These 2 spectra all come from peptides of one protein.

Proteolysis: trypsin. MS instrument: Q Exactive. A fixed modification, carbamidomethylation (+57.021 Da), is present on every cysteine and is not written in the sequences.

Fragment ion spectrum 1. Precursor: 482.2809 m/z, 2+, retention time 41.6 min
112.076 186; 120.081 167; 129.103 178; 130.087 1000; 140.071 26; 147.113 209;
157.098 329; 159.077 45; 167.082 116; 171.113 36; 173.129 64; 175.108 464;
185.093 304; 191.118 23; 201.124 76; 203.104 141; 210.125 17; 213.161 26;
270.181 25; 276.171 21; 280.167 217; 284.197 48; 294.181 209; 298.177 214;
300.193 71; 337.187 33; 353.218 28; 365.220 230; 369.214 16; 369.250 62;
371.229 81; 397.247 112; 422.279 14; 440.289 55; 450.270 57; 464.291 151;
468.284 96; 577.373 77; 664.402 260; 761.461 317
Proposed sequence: TTPSIVAFK
Probability: 0.99
Fragment annotation:
112.076 186 none; 120.081 167 imm(F); 129.103 178 y1-H2O; 130.087 1000 y1-NH3; 140.071 26 none; 147.113 209 y1;
157.098 329 none; 159.077 45 none; 167.082 116 none; 171.113 36 internal-VA; 173.129 64 internal-SI-CO; 175.108 464 a2;
185.093 304 b2-H2O; 191.118 23 none; 201.124 76 internal-SI; 203.104 141 b2; 210.125 17 none; 213.161 26 internal-IV;
270.181 25 none; 276.171 21 y2-H2O; 280.167 217 internal-PSI-H2O; 284.197 48 internal-IVA; 294.181 209 y2; 298.177 214 internal-PSI;
300.193 71 internal-SIV; 337.187 33 none; 353.218 28 none; 365.220 230 y3; 369.214 16 none; 369.250 62 none;
371.229 81 internal-SIVA; 397.247 112 internal-PSIV; 422.279 14 none; 440.289 55 none; 450.270 57 none; 464.291 151 y4;
468.284 96 internal-PSIVA; 577.373 77 y5; 664.402 260 y6; 761.461 317 y7

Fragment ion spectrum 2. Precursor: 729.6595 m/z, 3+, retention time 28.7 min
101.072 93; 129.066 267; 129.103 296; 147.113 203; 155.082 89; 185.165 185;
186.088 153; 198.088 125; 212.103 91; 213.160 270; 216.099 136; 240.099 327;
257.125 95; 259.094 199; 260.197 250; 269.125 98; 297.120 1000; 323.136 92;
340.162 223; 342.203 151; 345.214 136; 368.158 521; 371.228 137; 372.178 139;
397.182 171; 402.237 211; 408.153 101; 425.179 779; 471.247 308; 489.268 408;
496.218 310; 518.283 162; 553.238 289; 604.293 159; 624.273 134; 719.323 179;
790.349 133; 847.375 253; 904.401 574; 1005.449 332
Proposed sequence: [Gln->pyro-Glu]-QQGAGAGAAGSAGSGATGGADDSGPTK
Probability: 0.99
Fragment annotation:
101.072 93 imm(Q); 129.066 267 internal-GA; 129.103 296 y1-H2O; 147.113 203 y1; 155.082 89 internal-GP; 185.165 185 none;
186.088 153 internal-QG; 198.088 125 internal-AGS-H2O; 212.103 91 a2; 213.160 270 none; 216.099 136 internal-AGS; 240.099 327 b2;
257.125 95 internal-QGA; 259.094 199 none; 260.197 250 none; 269.125 98 a3; 297.120 1000 b3; 323.136 92 none;
340.162 223 a4; 342.203 151 none; 345.214 136 y3; 368.158 521 b4; 371.228 137 none; 372.178 139 none;
397.182 171 a5; 402.237 211 y4; 408.153 101 b5-NH3; 425.179 779 b5; 471.247 308 none; 489.268 408 y5;
496.218 310 b6; 518.283 162 none; 553.238 289 b7; 604.293 159 y6; 624.273 134 b8; 719.323 179 y7;
790.349 133 none; 847.375 253 y9; 904.401 574 y10; 1005.449 332 y11

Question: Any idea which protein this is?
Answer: Chaperone protein DnaK (dnaK, A0AA87TFF2, Treponema medium).

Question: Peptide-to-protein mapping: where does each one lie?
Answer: TTPSIVAFK (35-43), QQGAGAGAAGSAGSGATGGADDSGPTK (598-624).

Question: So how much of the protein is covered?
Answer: 36 of 640 residues (6%).